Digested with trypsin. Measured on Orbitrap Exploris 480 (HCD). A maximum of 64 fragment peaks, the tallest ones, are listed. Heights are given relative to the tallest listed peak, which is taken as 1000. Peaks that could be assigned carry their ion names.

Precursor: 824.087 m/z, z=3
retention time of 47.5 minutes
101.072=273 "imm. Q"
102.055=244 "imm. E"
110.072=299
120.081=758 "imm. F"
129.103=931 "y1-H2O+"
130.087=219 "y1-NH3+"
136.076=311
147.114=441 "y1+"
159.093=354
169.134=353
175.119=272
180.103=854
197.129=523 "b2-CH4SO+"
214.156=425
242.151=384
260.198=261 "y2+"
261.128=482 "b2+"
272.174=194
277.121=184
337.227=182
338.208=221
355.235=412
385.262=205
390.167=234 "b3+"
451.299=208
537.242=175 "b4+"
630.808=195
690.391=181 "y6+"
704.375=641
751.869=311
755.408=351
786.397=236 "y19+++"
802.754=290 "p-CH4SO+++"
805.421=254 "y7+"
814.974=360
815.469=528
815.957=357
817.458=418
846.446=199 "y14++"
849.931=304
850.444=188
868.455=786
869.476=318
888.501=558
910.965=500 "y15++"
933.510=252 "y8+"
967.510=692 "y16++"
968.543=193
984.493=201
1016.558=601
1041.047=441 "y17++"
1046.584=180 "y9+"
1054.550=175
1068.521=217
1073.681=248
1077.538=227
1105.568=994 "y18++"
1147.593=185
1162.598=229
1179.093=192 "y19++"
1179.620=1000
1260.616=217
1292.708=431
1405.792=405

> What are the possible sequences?
  LM(+15.99)EFIEQEEKMLKDMVAEIK, high
Apparently also in the isolation window: QILLYQALGFDLPR, charge 2, m/z 823.97; its peaks: y1+ 175.119, b2+ 242.151, y2+ 272.174, b3+ 355.235, y3+ 385.262, y6+ 704.375, y7+ 817.458, y8+ 888.501, y9+ 1016.558, y10+ 1179.620, y11+ 1292.708, y12+ 1405.792